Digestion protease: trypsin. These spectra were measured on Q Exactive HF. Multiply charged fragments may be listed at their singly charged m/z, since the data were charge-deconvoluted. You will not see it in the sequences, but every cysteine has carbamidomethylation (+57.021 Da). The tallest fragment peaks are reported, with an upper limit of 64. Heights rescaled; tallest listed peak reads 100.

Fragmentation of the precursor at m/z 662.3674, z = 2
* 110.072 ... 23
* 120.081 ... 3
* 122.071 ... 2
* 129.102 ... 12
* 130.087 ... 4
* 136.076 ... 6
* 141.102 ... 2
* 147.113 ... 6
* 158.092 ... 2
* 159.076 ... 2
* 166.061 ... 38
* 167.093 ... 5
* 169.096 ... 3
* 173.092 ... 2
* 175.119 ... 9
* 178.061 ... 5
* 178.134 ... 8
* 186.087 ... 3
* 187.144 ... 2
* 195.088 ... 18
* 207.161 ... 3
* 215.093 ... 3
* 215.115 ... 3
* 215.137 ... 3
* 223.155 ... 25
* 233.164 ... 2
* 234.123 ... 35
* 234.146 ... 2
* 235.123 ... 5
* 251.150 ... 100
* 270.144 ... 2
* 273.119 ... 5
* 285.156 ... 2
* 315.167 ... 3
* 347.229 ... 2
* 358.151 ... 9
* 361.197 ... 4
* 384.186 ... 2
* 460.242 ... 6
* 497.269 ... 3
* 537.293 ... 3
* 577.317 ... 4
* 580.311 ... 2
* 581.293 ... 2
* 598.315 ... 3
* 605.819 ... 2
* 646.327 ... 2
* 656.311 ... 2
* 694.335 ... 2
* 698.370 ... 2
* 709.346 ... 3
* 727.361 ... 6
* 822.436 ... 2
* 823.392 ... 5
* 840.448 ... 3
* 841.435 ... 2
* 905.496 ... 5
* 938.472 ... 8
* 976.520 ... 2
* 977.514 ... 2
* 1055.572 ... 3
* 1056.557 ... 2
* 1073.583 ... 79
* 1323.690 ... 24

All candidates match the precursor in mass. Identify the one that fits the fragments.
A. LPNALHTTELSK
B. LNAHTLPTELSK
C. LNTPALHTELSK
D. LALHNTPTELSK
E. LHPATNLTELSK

LHPATNLTELSK, choice E.

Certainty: 99%
Ions assigned: 110.072 (imm. H), 129.102 (y1-H2O), 130.087 (y1-NH3), 141.102 (internal PA-CO), 147.113 (y1), 169.096 (internal PA), 173.092 (internal AT), 187.144 (internal LT-CO), 215.137 (internal LT), 223.155 (a2), 234.146 (y2), 251.150 (b2), 270.144 (internal PAT), 347.229 (y3), 384.186 (internal PATN), 497.269 (internal PATNL), 537.293 (y10²⁺), 577.317 (y5), 580.311 (b11-H2O²⁺), 598.315 (internal PATNLT), 605.819 (y11²⁺), 905.496 (y8), 976.520 (y9), 977.514 (b9), 1055.572 (y10-H2O), 1056.557 (y10-NH3), 1073.583 (y10)